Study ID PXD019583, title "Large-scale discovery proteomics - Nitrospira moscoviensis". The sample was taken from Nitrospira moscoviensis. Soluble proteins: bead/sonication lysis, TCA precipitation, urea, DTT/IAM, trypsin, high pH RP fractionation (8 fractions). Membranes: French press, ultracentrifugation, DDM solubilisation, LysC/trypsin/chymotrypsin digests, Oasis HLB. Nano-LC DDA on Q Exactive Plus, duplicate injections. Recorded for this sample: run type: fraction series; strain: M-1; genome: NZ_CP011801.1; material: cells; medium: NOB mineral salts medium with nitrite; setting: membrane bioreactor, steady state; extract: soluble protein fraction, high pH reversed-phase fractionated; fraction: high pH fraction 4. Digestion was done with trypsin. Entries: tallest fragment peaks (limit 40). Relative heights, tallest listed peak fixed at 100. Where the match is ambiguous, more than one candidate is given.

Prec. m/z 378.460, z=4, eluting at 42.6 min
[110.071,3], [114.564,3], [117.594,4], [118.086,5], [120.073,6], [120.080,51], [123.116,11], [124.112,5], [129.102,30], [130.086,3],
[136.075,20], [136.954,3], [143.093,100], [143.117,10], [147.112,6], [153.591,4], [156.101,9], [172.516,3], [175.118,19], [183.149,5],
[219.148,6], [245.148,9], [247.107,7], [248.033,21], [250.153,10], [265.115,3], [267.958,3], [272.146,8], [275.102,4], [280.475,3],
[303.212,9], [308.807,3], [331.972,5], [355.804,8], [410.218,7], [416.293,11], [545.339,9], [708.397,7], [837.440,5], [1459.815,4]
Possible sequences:
- FVKDAIEYEIKR | near certain, 99%
PTMs: none | Elemental formula: C70H111N17O20 | Calculated mass: 1509.8191 Da | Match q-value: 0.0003 | From protein: Aspartyl/glutamyl-tRNA(Asn/Gln) amidotransferase subunit B (gatB, A0A0K2GFU3) | Location: 221-232 | Order taken from the database: F1-I6
Peaks accounted for:
m/z 120.080: F immonium
m/z 136.075: Y immonium
m/z 175.118: y1+
m/z 416.293: y3+
m/z 545.339: y4+
m/z 303.212: y2+
m/z 272.146: b5-H2O++
m/z 708.397: y5+
m/z 410.218: y6-H2O++
m/z 219.148: a2+
m/z 837.440: y6+